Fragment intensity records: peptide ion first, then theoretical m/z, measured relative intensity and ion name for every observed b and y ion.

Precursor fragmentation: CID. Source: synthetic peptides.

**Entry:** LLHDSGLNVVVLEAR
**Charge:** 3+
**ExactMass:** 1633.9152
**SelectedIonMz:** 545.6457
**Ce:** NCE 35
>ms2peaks
246.156 90 y2,
294.179 80 y5^2,
343.713 140 y6^2,
375.199 350 y3,
393.248 30 y7^2,
425.725 60 b8^2,
450.269 30 y8^2,
475.259 570 b9^2,
488.283 550 y4,
524.793 790 b10^2,
566.293 40 b5,
574.327 700 b11^2,
587.351 1000 y5,
623.315 20 b6,
630.869 440 b12^2,
686.420 490 y6,
695.390 170 b13^2,
730.909 40 b14^2,
736.399 30 b7,
785.488 20 y7,
850.442 90 b8,
949.510 190 b9,
1048.579 60 b10,
1147.647 20 b11

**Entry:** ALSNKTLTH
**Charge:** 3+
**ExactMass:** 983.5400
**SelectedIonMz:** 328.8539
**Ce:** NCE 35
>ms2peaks
156.077 20 y1,
185.128 120 b2,
357.201 10 y6^2,
370.208 10 y3,
400.717 1000 y7^2,
415.243 20 b8^2,
457.259 70 y8^2

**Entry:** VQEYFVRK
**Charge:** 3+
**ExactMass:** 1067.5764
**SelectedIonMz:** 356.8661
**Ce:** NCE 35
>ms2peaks
147.113 36 y1,
228.134 217 b2,
275.179 36 y4^2,
303.214 48 y2,
402.282 96 y3,
421.232 940 y6^2,
461.743 96 b7^2,
485.261 1000 y7^2,
520.240 36 b4,
549.351 48 y4,
712.414 12 y5

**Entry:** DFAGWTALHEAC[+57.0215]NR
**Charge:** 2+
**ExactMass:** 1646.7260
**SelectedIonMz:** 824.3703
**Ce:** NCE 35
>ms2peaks
263.103 20 b2,
289.162 20 y2,
334.140 30 b3,
391.161 60 b4,
449.193 100 y3,
450.211 20 y7^2,
485.730 30 y8^2,
500.238 10 b9^2,
520.230 300 y4,
536.254 70 y9^2,
577.241 90 b5,
600.278 30 b11^2,
629.293 130 y10^2,
649.272 470 y5,
657.804 370 y11^2,
678.288 80 b6,
680.293 20 b12^2,
693.323 390 y12^2,
737.314 30 b13^2,
749.325 110 b7,
766.857 620 y13^2,
786.331 1000 y6,
862.409 90 b8,
899.415 520 y7,
970.452 520 y8,
999.468 280 b9,
1071.500 780 y9,
1128.511 240 b10,
1199.548 120 b11,
1257.579 80 y10,
1314.601 120 y11,
1359.579 30 b12,
1385.638 30 y12,
1473.622 40 b13

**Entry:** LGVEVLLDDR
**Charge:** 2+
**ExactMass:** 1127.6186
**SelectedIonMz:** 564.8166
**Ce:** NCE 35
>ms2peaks
171.113 38 b2,
175.119 38 y1,
270.181 77 b3,
290.146 231 y2,
399.224 250 b4,
405.173 423 y3,
430.230 38 y7^2,
479.764 135 y8^2,
498.292 692 b5,
508.275 289 y9^2,
518.257 789 y4,
611.376 385 b6,
631.341 1000 y5,
724.460 250 b7,
730.409 539 y6,
839.487 173 b8,
859.452 461 y7,
954.514 38 b9,
958.520 58 y8,
1015.542 96 y9